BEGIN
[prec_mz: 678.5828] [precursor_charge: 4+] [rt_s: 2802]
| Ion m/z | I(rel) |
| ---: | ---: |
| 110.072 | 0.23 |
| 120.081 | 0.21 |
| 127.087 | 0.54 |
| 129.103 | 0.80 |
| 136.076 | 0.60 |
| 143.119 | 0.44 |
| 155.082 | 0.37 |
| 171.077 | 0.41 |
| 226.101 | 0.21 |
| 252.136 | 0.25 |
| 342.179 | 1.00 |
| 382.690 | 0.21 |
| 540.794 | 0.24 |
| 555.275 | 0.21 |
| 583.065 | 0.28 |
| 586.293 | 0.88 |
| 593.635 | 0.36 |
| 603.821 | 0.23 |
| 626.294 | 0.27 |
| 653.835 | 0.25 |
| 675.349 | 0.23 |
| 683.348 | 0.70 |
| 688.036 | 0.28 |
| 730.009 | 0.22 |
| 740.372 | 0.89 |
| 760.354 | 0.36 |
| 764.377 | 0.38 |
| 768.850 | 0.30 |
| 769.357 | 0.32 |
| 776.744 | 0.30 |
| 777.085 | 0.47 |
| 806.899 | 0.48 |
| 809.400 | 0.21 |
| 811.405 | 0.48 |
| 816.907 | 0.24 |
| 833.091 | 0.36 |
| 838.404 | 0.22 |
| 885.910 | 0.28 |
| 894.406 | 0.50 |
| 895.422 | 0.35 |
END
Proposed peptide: QGPSGASGERGPPGPM(+15.99)GPPGLAGPPGEAGR [tentative, 50%]; or QGPSGASGERGPP(+15.99)GPMGPPGLAGPPGEAGR [doubtful, 10%]; or something else [tentative, 40%]
These differ only in where the modification sits.
Explained peaks (top candidate):
- 342.179: y7++
- 740.372: y8
- 586.293: y6
- 683.348: y7
- 894.406: b20++
- 811.405: y9
- 806.899: y18-H2O++
- 769.357: b17++ isotope
- 768.850: b17++
- 885.910: b20-NH3++
- 252.136: internal GPP

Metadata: Organisms in this study: Anolis carolinensis and Pogona vitticeps. Sample details: material: back skin. Proteolytic enzyme: trypsin. Peptides were fragmented with HCD and the spectra were recorded on Orbitrap Exploris 480.